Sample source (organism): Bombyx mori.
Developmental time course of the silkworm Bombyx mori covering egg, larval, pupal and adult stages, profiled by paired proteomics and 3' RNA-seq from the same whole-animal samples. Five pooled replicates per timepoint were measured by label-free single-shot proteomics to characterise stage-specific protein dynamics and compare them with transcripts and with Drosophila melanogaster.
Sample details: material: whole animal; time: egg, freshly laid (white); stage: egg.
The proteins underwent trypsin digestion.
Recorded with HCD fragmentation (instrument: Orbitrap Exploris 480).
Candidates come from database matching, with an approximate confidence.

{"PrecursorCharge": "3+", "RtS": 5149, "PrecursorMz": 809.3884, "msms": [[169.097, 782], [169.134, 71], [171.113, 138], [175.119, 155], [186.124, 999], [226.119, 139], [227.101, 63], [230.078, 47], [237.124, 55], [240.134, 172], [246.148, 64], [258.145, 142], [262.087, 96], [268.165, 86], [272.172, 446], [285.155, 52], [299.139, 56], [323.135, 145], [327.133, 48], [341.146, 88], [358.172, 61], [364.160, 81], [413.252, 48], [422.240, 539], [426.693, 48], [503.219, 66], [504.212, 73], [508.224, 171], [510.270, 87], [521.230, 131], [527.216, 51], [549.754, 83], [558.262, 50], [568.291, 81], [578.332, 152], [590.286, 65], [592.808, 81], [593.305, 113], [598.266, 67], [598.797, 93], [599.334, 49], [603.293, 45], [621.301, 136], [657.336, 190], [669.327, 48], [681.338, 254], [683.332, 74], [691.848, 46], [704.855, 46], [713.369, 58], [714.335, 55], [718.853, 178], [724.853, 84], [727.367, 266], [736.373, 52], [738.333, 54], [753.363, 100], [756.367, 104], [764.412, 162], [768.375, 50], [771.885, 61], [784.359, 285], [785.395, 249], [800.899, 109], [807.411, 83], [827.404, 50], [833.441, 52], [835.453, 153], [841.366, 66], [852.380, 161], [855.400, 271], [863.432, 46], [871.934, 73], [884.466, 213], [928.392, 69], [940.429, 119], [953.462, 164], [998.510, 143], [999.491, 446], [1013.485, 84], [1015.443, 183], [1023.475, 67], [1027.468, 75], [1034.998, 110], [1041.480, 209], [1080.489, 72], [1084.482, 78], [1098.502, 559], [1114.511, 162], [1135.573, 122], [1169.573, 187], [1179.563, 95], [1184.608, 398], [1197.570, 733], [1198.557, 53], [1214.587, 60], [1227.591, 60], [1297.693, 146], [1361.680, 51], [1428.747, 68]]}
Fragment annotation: 175.119: y(1) +R, 510.270: y(4) +TYA, 657.336: y(5) +F, 785.395: y(6) +Q, 884.466: y(7) +V, 999.491: y(8) +D, 1184.608: y(9) +K(+57.02), 592.808: y(9)++, 1297.693: y(10) +I, 771.885: y(12)++ +NM, 807.411: y(13)++ +A, 871.934: y(14)++ +E, 953.462: y(15)++ +Y, 1034.998: y(16)++ +Y, 230.078: b(2) +DN, 358.172: b(3) +K, 714.335: b(11)++, 768.375: y(6)-NH3, 341.146: b(3)-NH3, 504.212: b(4)-NH3, 527.216: internal-YYEA, 593.305: y(9)++ iso1
Proposed peptides:
1) DNKYYEANMIK(+57.02)DVQFTYAR, high, 90%
Mods: carbamidomethylation on K11
Calculated monoisotopic mass: 2425.1372 Da
Bonds covered: 14 of 18
Precursor neutral mass: 2425.143 Da